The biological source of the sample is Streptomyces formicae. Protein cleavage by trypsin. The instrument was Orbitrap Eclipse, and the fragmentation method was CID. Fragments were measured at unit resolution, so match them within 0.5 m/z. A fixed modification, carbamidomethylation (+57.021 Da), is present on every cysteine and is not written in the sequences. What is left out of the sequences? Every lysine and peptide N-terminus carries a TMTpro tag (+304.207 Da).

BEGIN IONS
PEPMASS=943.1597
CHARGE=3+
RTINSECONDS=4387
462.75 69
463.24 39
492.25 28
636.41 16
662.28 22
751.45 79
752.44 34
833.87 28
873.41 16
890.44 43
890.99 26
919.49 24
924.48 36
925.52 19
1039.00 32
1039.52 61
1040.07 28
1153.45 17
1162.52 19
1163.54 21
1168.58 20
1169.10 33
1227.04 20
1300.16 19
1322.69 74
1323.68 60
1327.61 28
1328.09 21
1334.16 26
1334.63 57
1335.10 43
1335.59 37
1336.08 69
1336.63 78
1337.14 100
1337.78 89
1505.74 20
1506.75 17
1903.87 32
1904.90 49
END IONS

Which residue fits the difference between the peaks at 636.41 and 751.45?
Measured gap 115.04 versus residue mass 115.03: a match to aspartate (D).

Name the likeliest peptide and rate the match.
AFIDANPESQQPWDKPGYR
Confidence: 0.99

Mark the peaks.
y(4) (492.25) | y(5) (924.48) | y(5)++ (462.75) | y(6) (1039.52) | y(8) (1322.69) | y(8)++ (662.28) | y(11)++ (833.87) | y(15)++ (1039.00) | y(17)++ (1153.45) | y(18)++ (1227.04) | b(3) (636.41) | b(4) (751.45) | b(8) (1162.52) | b(11) (1505.74) | b(14) (1903.87) | b(15)++ (1169.10) | b(18)++ (1327.61) | b(6)-NH3 (919.49) | b(4) 13C (752.44) | y(5) 13C (925.52) | y(8) 13C (1323.68) | b(11) 13C (1506.75)

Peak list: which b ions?
b3, b4, b8, b11, b14, b15 and b18.

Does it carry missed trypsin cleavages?
None were missed.